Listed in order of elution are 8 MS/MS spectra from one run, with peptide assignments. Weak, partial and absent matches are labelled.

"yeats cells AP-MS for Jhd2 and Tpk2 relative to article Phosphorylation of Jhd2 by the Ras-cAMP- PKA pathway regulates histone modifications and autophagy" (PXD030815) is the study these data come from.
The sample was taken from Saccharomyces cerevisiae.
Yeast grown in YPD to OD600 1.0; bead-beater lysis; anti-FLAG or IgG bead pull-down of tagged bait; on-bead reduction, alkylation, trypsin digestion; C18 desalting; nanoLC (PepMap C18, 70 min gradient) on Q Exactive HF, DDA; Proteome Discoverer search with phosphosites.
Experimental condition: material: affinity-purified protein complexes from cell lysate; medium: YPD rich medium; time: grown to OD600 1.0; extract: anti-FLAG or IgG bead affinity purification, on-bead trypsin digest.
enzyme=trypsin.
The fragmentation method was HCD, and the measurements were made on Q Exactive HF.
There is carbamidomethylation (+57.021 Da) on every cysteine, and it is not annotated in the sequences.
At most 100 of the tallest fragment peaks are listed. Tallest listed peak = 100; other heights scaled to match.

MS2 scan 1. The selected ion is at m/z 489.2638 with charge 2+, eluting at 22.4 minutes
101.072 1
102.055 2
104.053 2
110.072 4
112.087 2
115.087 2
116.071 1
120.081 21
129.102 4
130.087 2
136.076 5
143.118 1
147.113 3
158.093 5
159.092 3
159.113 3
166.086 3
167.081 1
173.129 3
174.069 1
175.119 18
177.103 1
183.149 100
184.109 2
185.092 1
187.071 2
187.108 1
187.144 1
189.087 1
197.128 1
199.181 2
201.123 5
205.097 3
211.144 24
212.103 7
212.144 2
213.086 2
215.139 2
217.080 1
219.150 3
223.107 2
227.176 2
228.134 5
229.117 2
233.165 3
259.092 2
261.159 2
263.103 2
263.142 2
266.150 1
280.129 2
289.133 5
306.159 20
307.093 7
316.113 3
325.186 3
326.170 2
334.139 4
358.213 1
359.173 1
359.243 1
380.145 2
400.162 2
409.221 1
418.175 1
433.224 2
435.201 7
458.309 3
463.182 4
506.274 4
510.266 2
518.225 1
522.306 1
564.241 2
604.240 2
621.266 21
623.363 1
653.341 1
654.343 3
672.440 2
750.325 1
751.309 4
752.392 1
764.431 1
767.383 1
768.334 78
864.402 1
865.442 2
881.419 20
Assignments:
y1: 175.12
y3: 409.22
y4: 506.27
y5: 653.34
y6: 767.38
b2: 211.14
b3: 325.19
y1-NH3: 158.09
a2: 183.15
PNF internal: 359.17
imm. R-NH3: 112.09
imm. F: 120.08
imm. Y: 136.08
Candidates, best first:
1) IPNFPYAR [0.45]

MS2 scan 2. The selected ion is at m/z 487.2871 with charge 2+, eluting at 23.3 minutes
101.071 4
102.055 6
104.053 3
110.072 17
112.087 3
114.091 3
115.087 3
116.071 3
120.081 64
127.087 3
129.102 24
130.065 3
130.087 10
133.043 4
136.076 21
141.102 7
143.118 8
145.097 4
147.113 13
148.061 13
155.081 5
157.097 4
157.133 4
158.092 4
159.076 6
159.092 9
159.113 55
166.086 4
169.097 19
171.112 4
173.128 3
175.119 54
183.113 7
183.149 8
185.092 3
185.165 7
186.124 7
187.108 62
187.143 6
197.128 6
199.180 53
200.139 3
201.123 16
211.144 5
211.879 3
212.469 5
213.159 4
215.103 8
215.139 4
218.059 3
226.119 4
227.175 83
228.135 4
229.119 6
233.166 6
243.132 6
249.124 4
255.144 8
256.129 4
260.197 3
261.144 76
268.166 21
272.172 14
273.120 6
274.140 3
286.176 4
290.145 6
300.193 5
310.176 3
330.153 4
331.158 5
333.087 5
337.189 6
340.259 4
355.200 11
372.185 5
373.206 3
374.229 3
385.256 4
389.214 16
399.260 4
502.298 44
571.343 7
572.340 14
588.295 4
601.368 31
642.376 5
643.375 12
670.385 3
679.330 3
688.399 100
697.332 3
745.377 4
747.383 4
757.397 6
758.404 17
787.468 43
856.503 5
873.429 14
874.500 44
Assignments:
y1: 175.12
y2: 290.15
y3: 389.21
y4: 502.30
y5: 601.37
y6: 688.40
y7: 787.47
y8: 874.50
b2: 187.11
b3: 286.18
b4: 373.21
y1-NH3: 158.09
y2-NH3: 273.12
y3-NH3: 372.19
y6-H2O: 670.39
b2-H2O: 169.10
b3-H2O: 268.17
b4-H2O: 355.20
a2: 159.11
VL-CO internal: 185.17
VL internal: 213.16
VD internal: 215.10
SVS-H2O internal: 256.13
SVS internal: 274.14
SVL internal: 300.19
VSVL internal: 399.26
imm. R-NH3: 112.09
Candidates, best first:
1) VSVSVLVDR [0.99]

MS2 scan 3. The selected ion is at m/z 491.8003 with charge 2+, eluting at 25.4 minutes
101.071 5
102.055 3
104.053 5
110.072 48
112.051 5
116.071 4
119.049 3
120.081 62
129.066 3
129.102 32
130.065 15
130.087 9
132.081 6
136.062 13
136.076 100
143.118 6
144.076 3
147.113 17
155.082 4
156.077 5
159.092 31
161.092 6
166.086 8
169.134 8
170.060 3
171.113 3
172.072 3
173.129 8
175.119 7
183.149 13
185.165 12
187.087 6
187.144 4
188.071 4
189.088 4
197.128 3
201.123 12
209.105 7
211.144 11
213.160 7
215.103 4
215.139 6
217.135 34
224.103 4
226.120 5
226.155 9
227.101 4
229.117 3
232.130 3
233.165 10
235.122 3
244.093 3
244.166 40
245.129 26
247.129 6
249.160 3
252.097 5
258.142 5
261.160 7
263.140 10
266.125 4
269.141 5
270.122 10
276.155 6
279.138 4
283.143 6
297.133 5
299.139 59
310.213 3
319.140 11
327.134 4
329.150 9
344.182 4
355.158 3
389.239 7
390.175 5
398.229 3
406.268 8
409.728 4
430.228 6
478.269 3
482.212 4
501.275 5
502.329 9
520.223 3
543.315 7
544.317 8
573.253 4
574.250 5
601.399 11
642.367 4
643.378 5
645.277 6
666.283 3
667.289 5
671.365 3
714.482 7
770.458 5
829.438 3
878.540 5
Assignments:
y1: 147.11
y2: 276.16
y3: 389.24
y4: 502.33
y5: 601.40
y6: 714.48
y7(2+): 406.27
b2: 172.07
y1-H2O: 129.10
y1-NH3: 130.09
y2-H2O: 258.14
b3-NH3: 252.10
a2: 144.08
imm. E: 102.06
Candidates, best first:
1) NGPLVILEK [0.90]

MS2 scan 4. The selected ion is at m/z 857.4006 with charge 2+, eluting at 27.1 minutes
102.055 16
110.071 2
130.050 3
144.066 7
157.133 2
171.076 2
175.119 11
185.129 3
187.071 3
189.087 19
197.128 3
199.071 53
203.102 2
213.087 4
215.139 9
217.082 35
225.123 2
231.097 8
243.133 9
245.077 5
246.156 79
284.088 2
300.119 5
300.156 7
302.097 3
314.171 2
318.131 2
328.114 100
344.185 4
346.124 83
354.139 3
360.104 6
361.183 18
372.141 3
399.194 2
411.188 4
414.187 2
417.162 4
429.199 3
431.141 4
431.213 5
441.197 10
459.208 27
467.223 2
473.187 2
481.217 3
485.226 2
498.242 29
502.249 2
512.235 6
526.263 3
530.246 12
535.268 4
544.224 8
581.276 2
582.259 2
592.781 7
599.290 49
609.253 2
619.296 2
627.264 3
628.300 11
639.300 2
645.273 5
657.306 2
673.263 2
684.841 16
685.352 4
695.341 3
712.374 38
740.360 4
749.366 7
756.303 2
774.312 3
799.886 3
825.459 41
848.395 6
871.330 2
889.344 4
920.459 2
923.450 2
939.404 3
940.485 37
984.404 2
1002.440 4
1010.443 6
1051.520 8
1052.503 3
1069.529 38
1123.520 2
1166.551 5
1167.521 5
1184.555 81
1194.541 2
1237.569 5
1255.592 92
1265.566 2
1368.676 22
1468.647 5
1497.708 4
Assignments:
y1: 175.12
y2: 246.16
y3: 361.18
y4: 498.24
y5: 599.29
y6: 712.37
y7: 825.46
y8: 940.49
y9: 1069.53
y9(2+): 535.27
y10: 1184.56
y10(2+): 592.78
y11: 1255.59
y11(2+): 628.30
y12: 1368.68
y12(2+): 684.84
y13: 1497.71
y13(2+): 749.37
y14(2+): 799.89
b2: 217.08
b3: 346.12
b4: 459.21
b5: 530.25
b6: 645.27
b7: 774.31
b8: 889.34
b13: 1468.65
y4-NH3: 481.22
y5-H2O: 581.28
y5-NH3: 582.26
y6-NH3: 695.34
y8-NH3: 923.45
y9-H2O: 1051.52
y9-NH3: 1052.50
y9-H2O(2+): 526.26
y10-H2O: 1166.55
y10-NH3: 1167.52
y11-H2O(2+): 619.30
y13-H2O(2+): 740.36
b2-H2O: 199.07
b3-H2O: 328.11
b4-H2O: 441.20
b5-H2O: 512.24
b6-H2O: 627.26
b7-H2O: 756.30
b8-H2O: 871.33
a2: 189.09
a3: 318.13
a4: 431.21
a5: 502.25
p-H2O(2+): 848.40
LA-CO internal: 157.13
LA internal: 185.13
AD internal: 187.07
LT-H2O internal: 197.13
TE-CO internal: 203.10
TE-H2O internal: 213.09
LT internal: 215.14
EL-H2O internal: 225.12
TE internal: 231.10
EL internal: 243.13
DE internal: 245.08
LAD internal: 300.16
ELA internal: 314.17
THD internal: 354.14
DED internal: 360.10
ELAD internal: 429.20
ADED internal: 431.14
LTHD internal: 467.22
DEDL internal: 473.19
imm. E: 102.06
imm. H: 110.07
Candidates, best first:
1) DTELADEDLLTHDAR [0.99]

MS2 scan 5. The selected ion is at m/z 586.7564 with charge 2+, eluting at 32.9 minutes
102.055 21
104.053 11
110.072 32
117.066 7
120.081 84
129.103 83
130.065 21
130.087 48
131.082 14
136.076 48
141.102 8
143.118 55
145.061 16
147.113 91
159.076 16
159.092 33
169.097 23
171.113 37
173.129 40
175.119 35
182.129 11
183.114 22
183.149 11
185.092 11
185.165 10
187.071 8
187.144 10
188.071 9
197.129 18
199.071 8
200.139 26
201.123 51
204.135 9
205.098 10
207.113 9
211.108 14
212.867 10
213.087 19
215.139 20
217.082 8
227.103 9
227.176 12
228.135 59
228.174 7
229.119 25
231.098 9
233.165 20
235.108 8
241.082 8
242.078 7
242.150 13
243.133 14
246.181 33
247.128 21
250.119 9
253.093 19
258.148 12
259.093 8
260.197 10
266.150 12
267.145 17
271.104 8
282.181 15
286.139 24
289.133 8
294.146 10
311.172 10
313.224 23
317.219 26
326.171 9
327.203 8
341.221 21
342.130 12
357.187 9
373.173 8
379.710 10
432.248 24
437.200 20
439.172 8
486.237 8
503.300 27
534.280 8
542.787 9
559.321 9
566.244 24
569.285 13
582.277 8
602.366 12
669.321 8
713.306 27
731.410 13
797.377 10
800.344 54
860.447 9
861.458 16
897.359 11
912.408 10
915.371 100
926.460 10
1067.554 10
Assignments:
y1: 175.12
y3: 437.20
y4: 566.24
y5: 713.31
y6: 800.34
y7: 915.37
b2: 145.06
b3: 258.15
b4: 373.17
y2-NH3: 289.13
y7-H2O: 897.36
a2: 117.07
GID internal: 286.14
imm. E: 102.06
imm. M: 104.05
imm. F: 120.08
Candidates, best first:
1) SGIDSFEMMR [0.99]

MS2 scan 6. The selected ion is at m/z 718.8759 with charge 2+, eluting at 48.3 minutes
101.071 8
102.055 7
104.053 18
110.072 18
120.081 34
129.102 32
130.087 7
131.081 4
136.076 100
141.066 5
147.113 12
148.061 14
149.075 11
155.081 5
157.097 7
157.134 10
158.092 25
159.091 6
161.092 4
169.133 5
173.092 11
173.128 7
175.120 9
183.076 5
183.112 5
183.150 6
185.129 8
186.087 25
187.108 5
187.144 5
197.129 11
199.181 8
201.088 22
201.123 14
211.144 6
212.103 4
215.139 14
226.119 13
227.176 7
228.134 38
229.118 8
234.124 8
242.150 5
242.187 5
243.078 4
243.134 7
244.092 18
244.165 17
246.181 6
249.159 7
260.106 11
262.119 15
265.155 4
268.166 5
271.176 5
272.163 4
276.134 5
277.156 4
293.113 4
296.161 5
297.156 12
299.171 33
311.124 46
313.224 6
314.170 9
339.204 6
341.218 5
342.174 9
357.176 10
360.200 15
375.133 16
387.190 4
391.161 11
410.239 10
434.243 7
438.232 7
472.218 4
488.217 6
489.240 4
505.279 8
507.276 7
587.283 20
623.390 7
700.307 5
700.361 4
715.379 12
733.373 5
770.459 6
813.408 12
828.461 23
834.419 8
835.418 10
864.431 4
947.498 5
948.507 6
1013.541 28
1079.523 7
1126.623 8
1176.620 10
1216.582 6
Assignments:
y1: 148.06
y2: 311.12
b2: 186.09
b3: 299.17
b6: 623.39
b7: 770.46
b9: 1013.54
b9(2+): 507.28
b10: 1126.62
y2-H2O: 293.11
b4-NH3: 410.24
a2: 158.09
a3: 271.18
ALK internal: 313.22
QDL internal: 357.18
FQD internal: 391.16
PVFQD internal: 587.28
imm. Q: 101.07
imm. E: 102.06
imm. F: 120.08
imm. Y: 136.08
Candidates, best first:
1) NALKPVFQDLYE [0.99]

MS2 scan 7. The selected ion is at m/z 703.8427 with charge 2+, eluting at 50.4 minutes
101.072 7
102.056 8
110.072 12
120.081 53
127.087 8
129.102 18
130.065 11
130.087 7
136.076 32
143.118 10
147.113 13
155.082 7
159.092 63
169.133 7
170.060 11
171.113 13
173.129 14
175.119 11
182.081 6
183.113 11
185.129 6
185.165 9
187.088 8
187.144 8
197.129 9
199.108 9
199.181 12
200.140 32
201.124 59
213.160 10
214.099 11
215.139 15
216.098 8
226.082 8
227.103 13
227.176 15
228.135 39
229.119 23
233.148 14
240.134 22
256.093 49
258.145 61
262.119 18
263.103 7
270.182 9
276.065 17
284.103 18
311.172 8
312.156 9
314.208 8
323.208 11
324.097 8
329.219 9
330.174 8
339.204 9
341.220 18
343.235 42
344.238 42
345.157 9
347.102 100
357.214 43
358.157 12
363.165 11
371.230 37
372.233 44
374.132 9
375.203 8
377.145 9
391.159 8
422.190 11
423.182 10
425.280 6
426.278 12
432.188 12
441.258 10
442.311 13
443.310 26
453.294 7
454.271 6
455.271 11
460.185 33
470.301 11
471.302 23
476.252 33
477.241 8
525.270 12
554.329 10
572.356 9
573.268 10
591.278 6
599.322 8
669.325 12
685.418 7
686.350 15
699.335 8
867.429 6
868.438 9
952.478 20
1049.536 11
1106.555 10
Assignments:
y1: 147.11
y5: 699.34
y8: 952.48
y9: 1049.54
y9(2+): 525.27
y10: 1106.56
y1-H2O: 129.10
y1-NH3: 130.09
y2-H2O: 258.15
b2-NH3: 284.10
imm. E: 102.06
imm. F: 120.08
imm. W: 159.09
Candidates, best first:
1) WNGPPGVFEFEK [0.80]

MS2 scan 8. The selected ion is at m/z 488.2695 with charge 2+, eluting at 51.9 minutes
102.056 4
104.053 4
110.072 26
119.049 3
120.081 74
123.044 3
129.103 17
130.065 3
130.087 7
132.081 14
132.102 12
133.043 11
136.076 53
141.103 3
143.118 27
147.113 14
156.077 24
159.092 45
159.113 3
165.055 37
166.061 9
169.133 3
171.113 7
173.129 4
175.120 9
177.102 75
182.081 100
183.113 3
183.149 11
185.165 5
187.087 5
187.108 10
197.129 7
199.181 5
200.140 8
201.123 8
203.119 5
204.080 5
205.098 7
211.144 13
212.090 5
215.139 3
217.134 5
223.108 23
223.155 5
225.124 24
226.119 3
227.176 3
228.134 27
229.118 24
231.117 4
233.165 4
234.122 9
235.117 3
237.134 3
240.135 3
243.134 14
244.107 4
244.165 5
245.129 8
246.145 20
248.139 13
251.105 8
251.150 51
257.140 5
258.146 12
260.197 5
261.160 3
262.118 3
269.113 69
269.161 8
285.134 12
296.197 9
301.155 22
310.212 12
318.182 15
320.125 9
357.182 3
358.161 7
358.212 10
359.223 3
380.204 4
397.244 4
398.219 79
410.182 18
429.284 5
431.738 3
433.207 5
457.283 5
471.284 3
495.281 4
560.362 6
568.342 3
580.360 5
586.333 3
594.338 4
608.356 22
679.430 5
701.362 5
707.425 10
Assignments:
y1: 182.08
y2: 269.11
b2: 251.15
b3: 398.22
b4(2+): 248.14
b5: 608.36
b6: 707.43
y2-H2O: 251.11
b3-H2O: 380.20
a2: 223.16
a5: 580.36
a6: 679.43
PLV internal: 310.21
FPL internal: 358.21
PLVS internal: 397.24
FPLV internal: 457.28
imm. H: 110.07
imm. F: 120.08
imm. Y: 136.08
Candidates, best first:
1) IHFPLVSY [0.99]